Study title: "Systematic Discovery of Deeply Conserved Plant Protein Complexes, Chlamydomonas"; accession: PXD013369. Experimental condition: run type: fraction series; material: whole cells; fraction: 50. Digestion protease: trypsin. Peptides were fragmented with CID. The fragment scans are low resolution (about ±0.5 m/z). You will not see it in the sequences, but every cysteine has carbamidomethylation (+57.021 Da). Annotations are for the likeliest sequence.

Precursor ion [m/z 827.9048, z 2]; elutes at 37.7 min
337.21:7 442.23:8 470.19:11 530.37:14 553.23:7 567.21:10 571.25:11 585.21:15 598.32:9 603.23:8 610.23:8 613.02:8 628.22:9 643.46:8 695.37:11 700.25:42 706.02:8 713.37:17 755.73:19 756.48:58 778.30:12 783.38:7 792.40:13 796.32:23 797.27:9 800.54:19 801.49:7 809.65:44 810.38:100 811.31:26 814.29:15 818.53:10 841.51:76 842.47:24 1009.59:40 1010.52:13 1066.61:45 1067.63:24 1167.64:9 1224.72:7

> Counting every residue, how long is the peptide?
16 residues.

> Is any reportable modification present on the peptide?
No, nothing to report.

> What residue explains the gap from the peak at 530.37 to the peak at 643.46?
The two peaks differ by 113.09; this matches leucine or isoleucine (L/I), residue mass 113.08.

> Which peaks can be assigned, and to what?
530.37  y4
643.46  y5 +L
841.51  y7 +PT
1009.59  y9 +PA
1066.61  y10 +G
1167.64  y11 +T
1224.72  y12 +G
613.02  y12^2
706.02  y14^2 +AD
814.29  b9
470.19  b5-18
571.25  b6-18
628.22  b7-18
796.32  b9-18
797.27  b9-18 13C
842.47  y7 13C
1010.52  y9 13C
1067.63  y10 13C

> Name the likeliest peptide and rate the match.
EDADGTGPAPTLNQLR (confidence 99%)